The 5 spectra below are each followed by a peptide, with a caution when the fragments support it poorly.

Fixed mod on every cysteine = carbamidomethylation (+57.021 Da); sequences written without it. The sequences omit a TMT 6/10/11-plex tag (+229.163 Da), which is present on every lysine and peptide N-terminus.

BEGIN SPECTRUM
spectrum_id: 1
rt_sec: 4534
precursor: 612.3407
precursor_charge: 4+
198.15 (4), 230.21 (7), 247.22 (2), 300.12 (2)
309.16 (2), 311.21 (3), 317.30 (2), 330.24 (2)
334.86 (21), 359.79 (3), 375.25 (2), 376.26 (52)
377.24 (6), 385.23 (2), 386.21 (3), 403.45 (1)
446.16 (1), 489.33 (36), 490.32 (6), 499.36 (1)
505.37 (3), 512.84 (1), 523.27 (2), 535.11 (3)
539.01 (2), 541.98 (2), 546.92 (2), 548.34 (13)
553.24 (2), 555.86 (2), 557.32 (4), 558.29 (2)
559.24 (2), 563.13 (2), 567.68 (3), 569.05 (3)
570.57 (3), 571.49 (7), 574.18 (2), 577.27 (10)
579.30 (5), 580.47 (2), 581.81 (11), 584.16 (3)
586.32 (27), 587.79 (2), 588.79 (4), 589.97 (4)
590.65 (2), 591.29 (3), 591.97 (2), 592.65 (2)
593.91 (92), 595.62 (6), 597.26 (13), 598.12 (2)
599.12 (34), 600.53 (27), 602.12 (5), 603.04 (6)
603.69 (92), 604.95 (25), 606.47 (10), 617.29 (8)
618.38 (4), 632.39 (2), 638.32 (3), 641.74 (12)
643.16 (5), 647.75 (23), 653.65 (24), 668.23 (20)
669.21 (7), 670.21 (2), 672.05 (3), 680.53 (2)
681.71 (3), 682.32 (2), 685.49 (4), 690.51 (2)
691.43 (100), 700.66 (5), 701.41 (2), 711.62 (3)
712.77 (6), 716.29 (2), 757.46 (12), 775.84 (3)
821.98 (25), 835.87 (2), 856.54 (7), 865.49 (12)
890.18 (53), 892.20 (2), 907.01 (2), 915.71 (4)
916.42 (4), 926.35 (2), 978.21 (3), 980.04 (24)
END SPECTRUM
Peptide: not identified

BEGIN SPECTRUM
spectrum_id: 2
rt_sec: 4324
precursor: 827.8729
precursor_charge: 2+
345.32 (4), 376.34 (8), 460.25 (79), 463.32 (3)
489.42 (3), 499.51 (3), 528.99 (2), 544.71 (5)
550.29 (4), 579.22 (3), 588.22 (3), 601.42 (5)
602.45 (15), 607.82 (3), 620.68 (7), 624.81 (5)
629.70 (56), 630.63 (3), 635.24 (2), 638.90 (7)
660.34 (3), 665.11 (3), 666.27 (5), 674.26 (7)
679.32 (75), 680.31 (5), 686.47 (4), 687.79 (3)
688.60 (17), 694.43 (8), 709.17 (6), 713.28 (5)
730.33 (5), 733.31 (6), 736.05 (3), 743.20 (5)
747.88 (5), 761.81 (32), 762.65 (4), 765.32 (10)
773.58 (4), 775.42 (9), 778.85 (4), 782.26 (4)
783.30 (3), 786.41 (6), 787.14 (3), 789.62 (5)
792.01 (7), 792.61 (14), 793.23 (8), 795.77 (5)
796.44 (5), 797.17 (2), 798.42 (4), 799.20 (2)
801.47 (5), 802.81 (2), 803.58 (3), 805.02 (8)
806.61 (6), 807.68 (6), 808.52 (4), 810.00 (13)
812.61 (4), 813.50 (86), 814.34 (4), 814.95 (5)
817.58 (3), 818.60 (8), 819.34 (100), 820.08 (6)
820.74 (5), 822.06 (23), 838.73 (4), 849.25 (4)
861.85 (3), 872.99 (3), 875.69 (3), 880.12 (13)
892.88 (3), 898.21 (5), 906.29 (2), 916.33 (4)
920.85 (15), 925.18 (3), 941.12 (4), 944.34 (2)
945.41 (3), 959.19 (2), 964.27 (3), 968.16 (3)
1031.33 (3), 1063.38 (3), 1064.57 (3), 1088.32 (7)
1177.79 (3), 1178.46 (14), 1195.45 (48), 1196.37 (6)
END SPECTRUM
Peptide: unknown

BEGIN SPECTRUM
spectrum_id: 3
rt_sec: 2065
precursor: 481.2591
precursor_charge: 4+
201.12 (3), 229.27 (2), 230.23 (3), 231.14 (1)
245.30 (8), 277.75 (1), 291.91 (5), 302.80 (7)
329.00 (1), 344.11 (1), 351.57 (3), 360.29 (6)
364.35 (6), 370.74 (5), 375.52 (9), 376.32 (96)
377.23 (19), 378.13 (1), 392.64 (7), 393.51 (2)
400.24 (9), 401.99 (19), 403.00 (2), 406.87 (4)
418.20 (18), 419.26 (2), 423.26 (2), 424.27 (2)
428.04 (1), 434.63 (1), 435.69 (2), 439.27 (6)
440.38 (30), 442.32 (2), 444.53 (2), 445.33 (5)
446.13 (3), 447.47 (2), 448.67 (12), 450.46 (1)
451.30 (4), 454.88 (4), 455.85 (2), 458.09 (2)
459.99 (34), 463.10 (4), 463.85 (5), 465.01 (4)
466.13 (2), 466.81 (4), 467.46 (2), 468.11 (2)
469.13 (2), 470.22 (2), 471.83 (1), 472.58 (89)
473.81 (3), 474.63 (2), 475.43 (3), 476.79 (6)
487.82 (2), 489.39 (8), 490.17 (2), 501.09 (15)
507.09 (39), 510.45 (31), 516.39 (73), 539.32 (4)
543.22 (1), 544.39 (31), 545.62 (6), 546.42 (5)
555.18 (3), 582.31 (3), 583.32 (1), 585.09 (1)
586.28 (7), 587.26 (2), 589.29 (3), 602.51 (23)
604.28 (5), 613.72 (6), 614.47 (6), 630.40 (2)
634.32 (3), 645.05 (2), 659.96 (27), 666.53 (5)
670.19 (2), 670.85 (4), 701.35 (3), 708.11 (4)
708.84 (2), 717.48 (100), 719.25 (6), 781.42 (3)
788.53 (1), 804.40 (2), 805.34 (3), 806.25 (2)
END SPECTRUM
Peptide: NHTHQQDIDDLK, probability 0.90
Calculated mass: 1921.0059 Da
Fragment matches:
717.48  b10++
376.32  y1
516.39  b11+++
440.38  b9+++
659.96  b9++
602.51  y8++ or b8++
377.23  y1 isotope
401.99  b8+++
245.30  y2++
489.39  y2
582.31  b3
583.32  b3 isotope

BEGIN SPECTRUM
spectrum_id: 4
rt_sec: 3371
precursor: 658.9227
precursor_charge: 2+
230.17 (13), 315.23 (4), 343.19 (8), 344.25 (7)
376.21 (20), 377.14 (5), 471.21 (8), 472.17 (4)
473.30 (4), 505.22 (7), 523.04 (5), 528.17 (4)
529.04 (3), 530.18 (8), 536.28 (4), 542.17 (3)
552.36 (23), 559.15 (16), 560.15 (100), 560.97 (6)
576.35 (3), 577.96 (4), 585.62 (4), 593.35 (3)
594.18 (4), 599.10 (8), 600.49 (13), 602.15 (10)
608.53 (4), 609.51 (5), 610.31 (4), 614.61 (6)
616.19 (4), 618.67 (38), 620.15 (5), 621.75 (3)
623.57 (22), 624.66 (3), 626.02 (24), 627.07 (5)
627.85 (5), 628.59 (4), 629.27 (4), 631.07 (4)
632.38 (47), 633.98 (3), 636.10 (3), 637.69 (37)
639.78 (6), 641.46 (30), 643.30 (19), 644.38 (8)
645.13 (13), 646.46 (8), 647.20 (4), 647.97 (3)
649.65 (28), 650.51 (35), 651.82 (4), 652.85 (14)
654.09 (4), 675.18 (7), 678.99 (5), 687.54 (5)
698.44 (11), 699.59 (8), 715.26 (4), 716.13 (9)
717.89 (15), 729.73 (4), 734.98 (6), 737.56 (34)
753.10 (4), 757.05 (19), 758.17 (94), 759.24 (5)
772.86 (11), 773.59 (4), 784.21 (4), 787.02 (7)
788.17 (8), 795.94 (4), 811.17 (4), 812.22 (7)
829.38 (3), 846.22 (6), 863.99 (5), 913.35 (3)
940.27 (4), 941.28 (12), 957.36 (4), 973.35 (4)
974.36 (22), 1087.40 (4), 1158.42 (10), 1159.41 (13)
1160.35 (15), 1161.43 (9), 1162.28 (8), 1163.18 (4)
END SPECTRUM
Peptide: none found

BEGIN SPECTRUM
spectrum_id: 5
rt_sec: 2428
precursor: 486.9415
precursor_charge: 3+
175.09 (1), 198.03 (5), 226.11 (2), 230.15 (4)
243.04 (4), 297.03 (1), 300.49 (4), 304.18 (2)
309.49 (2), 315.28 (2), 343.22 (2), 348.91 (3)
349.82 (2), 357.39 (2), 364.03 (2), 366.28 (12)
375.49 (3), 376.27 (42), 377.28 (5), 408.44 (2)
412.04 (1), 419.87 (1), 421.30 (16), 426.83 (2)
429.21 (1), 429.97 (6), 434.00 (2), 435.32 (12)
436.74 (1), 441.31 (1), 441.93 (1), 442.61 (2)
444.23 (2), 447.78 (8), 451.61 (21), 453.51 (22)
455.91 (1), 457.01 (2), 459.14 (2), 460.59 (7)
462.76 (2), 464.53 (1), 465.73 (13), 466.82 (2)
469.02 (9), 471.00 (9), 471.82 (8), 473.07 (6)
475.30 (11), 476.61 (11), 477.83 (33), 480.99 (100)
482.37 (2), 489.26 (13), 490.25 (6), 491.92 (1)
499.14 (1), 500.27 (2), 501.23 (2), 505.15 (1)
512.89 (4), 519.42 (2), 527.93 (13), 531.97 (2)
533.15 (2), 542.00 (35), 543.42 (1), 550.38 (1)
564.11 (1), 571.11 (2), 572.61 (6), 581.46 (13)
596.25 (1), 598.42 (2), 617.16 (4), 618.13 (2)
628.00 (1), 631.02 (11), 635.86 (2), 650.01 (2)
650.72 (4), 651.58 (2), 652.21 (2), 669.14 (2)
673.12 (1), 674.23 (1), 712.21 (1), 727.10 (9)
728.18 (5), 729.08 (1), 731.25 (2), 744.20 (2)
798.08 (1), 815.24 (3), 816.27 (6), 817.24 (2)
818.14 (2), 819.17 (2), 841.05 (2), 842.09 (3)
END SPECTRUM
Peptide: FIS[Phospho]ANQLK, probability 0.30
Fragment matches:
480.99  parent-H2O+++
376.27  y1
542.00  y7++
489.26  y2
366.28  y4++

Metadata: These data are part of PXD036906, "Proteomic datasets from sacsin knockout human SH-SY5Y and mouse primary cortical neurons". Species sampled: Mus musculus. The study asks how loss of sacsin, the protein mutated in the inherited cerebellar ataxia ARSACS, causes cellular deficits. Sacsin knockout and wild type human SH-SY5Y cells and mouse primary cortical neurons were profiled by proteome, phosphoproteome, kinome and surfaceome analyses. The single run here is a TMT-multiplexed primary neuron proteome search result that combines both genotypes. The sample was digested using trypsin. Fragmentation: CID. Low-resolution MS/MS; allow 0.5 m/z on fragment masses.